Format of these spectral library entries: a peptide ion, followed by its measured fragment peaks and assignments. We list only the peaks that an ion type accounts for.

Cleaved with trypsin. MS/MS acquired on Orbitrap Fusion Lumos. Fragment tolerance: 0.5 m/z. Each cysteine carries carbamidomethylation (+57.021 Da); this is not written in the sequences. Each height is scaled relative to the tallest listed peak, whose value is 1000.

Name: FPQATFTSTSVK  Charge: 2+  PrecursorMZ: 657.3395
583.9: 1000 <y11 2+>
941.6: 816 <y9>
870.5: 469 <y8>
217.2: 380 <a2>
1069.6: 377 <y10>
147.2: 339 <y1>
245.2: 288 <b2>
129.2: 266 <y1-H2O>
769.5: 263 <y7>
622.4: 261 <y6>
1052.6: 218 <y10-NH3>
373.3: 204 <b3>
521.3: 188 <y5>
444.3: 133 <b4>
333.3: 133 <y3>
434.4: 117 <y4>
355.2: 103 <b3-H2O>
942.6: 100 <y9 13C>
545.3: 82 <b5>
517.4: 82 <a5>
426.4: 75 <b4-H2O>
923.6: 69 <y9-H2O>
648.4: 65 <prec-H2O 2+>
871.5: 63 <y8 13C>
Chance of being right: 0.99

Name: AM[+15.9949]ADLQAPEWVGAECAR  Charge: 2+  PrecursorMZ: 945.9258
1174.6: 1000 <y10>
219.1: 956 <b2>
405.2: 591 <b4>
663.4: 523 <y6>
290.2: 389 <b3>
406.2: 347 <y3>
175.2: 299 <y1>
1245.6: 249 <y11>
518.3: 224 <b5>
948.6: 202 <y8>
246.3: 196 <y2>
664.3: 183 <y6 13C>
387.3: 176 <b4-H2O>
606.4: 169 <y5>
762.5: 157 <y7>
646.4: 154 <b6>
157.2: 151 <y1-H2O>
Chance of being right: 0.99

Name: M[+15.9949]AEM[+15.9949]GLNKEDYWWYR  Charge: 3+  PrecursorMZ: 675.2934
524.3: 1000 <y3>
159.2: 688 <imm. W>
710.4: 629 <y4>
191.2: 526 <a2>
175.2: 525 <y1>
988.5: 480 <y6>
873.5: 475 <y5>
136.2: 474 <imm. Y>
903.9: 449 <y13 2+>
219.2: 427 <b2>
839.2: 421 <y12 2+>
338.3: 389 <y2>
989.5: 375 <y6 13C>
623.5: 362 <y8 2+>
711.4: 358 <y4 13C>
525.4: 332 <y3 13C>
874.4: 317 <y5 13C>
348.2: 292 <b3>
576.4: 292 <b10 2+>
1117.5: 266 <y7>
765.4: 238 <y11 2+>
680.7: 230 <y9 2+>
907.4: 221 <b8>
669.5: 206 <prec-H2O 3+>
Chance of being right: 0.99

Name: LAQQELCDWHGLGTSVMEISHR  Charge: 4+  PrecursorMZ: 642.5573
512.4: 1000 <y4>
772.4: 813 <y6>
399.3: 769 <y3>
185.3: 713 <b2>
157.2: 690 <a2 or y1-H2O>
313.3: 514 <b3>
175.2: 503 <y1>
773.4: 498 <y6 13C>
712.6: 465 <y13 2+>
110.2: 449 <imm. H>
312.3: 442 <y2>
615.4: 412 <y11 2+>
513.4: 388 <y4 13C>
542.4: 298 <a5>
999.7: 291 <y17 2+>
159.1: 287 <imm. W>
400.3: 282 <y3 13C>
104.1: 261 <imm. M>
Chance of being right: 0.99